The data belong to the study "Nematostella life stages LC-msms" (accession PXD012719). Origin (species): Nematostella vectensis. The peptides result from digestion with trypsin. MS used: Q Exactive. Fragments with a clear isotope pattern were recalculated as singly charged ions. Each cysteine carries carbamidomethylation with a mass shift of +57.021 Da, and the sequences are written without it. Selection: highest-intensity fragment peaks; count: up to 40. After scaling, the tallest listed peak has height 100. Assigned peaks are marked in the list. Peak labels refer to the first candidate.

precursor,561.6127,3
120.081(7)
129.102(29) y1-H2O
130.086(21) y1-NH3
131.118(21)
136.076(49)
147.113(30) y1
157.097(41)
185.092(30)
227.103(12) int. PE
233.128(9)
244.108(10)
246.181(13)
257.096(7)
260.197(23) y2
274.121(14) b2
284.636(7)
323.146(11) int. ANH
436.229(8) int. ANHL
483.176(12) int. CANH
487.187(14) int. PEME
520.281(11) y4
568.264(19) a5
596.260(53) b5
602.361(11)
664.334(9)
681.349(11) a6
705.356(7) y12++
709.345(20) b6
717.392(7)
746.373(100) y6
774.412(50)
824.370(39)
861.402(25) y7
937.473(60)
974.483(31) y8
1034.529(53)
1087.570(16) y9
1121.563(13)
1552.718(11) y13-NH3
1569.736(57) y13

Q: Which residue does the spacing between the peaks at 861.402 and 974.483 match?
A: Observed 113.081, residue mass 113.084, matched to leucine or isoleucine (L/I).

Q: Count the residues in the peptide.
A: 14 amino acid residues.

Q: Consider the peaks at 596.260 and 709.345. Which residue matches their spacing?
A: The two peaks differ by 113.085; this matches leucine or isoleucine (L/I), residue mass 113.084.

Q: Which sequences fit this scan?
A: ICANHLIDPEMELK [firm, 99%]

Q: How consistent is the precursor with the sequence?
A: We calculate m/z 561.6129, so the error is -0.3 ppm.

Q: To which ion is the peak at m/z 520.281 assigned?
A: mz=520.281; ion=y4; description=the last 4 residues (MELK), charge 1+

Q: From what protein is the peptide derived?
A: RanBD1 domain-containing protein (NEMVEDRAFT_v1g185023, A7S303), residues 92 to 105.